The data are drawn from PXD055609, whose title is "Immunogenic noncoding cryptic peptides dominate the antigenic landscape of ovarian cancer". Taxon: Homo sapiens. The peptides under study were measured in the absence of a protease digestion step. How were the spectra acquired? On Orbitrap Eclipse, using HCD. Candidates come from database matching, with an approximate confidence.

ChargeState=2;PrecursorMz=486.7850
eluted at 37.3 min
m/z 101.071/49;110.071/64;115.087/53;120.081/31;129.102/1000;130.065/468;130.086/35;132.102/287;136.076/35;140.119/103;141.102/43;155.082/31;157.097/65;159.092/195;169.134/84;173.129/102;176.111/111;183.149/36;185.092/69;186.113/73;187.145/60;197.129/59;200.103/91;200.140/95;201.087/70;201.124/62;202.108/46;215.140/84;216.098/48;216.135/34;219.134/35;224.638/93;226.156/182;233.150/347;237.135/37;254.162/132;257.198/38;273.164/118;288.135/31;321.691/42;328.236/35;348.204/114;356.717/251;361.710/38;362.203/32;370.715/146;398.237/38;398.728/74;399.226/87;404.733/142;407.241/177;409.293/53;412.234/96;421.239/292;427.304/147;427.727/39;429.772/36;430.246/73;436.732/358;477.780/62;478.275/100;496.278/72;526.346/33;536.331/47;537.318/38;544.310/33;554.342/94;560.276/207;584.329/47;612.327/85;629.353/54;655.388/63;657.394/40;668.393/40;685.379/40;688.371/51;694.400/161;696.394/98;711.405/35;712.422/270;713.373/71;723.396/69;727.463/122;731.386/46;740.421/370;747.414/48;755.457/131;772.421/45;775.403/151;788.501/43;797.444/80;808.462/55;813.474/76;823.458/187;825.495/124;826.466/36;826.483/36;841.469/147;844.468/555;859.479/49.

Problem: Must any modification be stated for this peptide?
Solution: None.

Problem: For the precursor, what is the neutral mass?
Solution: Neutral mass = 2 × (m/z − 1.00728) = 971.555 Da.

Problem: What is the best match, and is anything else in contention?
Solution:
1) KPRATWTL 0.95

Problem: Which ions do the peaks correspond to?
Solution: 132.102 [y1]; 233.150 [y2]; 747.414 [y6]; 844.468 [y7]; 226.156 [b2]; 554.342 [b5]; 740.421 [b6]; 370.715 [b6^2+]; 841.469 [b7]; 421.239 [b7^2+]; 215.140 [y2-18]; 826.466 [y7-18]; 536.331 [b5-18]; 537.318 [b5-17]; 723.396 [b6-17]; 361.710 [b6-18^2+]; 362.203 [b6-17^2+]; 823.458 [b7-18]; 412.234 [b7-18^2+]; 526.346 [a5]; 712.422 [a6]; 813.474 [a7]; 477.780 [precursor-18^2+]; 478.275 [precursor-17^2+]; 612.327 [int(PRATW)]; 713.373 [int(PRATWT)]; 159.092 [imm W]